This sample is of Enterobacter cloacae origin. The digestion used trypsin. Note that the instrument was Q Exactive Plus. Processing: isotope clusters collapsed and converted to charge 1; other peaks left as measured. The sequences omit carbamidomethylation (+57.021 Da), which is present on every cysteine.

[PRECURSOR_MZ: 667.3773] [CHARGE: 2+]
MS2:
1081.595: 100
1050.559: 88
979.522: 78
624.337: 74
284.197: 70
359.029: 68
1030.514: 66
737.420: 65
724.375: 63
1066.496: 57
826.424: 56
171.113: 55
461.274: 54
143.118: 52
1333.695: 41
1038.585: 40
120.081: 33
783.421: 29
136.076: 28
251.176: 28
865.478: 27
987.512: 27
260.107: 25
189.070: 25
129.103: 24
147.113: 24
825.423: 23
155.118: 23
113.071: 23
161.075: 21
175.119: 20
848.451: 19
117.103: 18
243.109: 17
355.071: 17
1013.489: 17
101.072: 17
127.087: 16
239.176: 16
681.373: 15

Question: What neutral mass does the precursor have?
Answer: The m/z less the proton mass (1.00728), all multiplied by 2, is 1332.740 Da.

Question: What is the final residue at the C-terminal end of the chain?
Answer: K, lysine.

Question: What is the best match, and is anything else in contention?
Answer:
  GLLANQLYSQVK 99%

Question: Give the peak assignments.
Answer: immonium Q at 101.072; y1-H2O+ at 129.103; immonium Y at 136.076; a2+ at 143.118; y1+ at 147.113; b2+ at 171.113; internal NQ at 243.109; b3+ at 284.197; y4+ at 461.274; y5+ at 624.337; y6+ at 737.420; y7-NH3+ at 848.451; y7+ at 865.478; y8+ at 979.522; y9+ at 1050.559

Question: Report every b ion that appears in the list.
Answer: b2 and b3.

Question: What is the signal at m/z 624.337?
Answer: Assignment for m/z 624.337: y5+, i.e. the last 5 residues (YSQVK), charge 1+.

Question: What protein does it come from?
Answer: tRNA N6-adenosine threonylcarbamoyltransferase (tsaD, A0A330G799), residues 23 to 34; the same sequence is also encoded elsewhere (other genes: 2).